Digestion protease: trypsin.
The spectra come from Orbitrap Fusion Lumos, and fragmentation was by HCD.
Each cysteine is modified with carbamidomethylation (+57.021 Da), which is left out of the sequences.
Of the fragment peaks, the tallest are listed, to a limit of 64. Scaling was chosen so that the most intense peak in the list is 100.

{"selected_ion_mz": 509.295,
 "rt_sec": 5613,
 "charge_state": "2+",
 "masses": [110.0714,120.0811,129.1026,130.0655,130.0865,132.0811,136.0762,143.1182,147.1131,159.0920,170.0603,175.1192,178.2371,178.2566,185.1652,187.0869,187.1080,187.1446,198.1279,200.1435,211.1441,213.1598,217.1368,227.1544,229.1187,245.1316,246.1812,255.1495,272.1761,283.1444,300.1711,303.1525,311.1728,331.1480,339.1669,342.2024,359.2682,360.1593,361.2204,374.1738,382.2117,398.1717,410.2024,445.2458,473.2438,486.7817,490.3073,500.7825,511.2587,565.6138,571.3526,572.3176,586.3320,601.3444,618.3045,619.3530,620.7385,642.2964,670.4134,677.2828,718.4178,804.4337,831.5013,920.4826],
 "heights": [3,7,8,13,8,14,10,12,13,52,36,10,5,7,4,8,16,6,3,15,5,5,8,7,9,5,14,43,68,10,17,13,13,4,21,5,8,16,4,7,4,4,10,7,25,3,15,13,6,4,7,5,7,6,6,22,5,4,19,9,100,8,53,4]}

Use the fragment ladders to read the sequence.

Neutral precursor mass: 1016.575 Da, from m/z 509.295 at charge 2+.

Here is the y series, read from the C-terminus and starting from water plus a proton (19.018):
y1 147.1131: +128.0953 = K
y2 246.1812: +99.0681 = V
y3 359.2682: +113.0870 = L/I
y4 490.3073: +131.0391 = M
y5 619.3530: +129.0457 = E
y6 718.4178: +99.0648 = V
y7 831.5013: +113.0835 = L/I
Gap from the last y ion to MH+: 186.08 = W

The matched sequence, WLVEMLVK, has a theoretical mass of 1016.573 Da. Note that the steps do not separate L from I.

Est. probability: 0.99
Assigned peaks:
y1-H2O 129.1026
y1-NH3 130.0865
y1 147.1131
immonium W 159.0920
int LV-CO 185.1652
int LV 213.1598
int ML-CO 217.1368
int VE 229.1187
int ML 245.1316
y2 246.1812
a2 272.1761
b2 300.1711
int LVE 342.2024
y3 359.2682
int VEM 360.1593
int EML 374.1738
int LVEM 473.2438
y4 490.3073
precursor-NH3^2+ 500.7825
y5-H2O 601.3444
y5 619.3530
y6 718.4178
y7 831.5013